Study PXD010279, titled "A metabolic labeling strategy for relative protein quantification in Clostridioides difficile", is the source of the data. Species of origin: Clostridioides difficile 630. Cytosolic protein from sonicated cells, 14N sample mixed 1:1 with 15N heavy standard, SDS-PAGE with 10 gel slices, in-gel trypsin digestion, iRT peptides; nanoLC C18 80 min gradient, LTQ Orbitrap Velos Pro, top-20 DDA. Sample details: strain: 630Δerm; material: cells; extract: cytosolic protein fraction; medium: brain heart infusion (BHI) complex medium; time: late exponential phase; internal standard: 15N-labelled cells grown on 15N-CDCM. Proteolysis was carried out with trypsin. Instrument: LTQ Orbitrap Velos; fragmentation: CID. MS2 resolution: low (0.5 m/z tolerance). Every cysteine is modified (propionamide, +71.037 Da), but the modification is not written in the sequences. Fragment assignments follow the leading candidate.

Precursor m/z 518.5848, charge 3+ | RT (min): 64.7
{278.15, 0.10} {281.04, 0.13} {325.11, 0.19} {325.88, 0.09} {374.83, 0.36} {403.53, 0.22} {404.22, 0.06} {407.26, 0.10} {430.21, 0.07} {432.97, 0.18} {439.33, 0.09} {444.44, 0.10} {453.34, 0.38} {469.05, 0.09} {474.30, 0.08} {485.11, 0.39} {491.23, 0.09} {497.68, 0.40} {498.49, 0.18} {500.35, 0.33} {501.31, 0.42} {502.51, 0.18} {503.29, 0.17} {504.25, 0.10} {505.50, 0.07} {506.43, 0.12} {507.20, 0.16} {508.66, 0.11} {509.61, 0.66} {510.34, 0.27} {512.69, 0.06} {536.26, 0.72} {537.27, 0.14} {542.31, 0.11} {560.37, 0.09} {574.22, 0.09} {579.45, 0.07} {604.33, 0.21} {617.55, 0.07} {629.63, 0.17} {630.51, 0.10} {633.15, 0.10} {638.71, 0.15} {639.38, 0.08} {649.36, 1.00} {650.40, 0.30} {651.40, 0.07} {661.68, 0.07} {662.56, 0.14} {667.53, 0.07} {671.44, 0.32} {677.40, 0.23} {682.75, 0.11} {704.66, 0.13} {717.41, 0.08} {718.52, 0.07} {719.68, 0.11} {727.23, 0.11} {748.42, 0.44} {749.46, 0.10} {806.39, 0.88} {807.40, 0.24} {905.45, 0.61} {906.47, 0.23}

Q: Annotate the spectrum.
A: 278.15 y2, 407.26 y3, 536.26 y4, 649.36 y5, 748.42 y6, 374.83 y6++, 439.33 y7++, 671.44 y11++, 677.40 b6, 806.39 b7, 905.45 b8, 453.34 b8++, 509.61 b9++, 574.22 b10++, 430.21 y7-H2O++, 537.27 y4 13C, 650.40 y5 13C, 749.46 y6 13C, 807.40 b7 13C, 906.47 b8 13C

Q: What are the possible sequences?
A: VLGEDYEVLEEMK (prob. 0.99)

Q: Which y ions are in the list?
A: y2, y3, y4, y5, y6, y7 and y11.

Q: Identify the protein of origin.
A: Isoleucine--tRNA ligase (ileS, Q182V2), residues 264 to 276.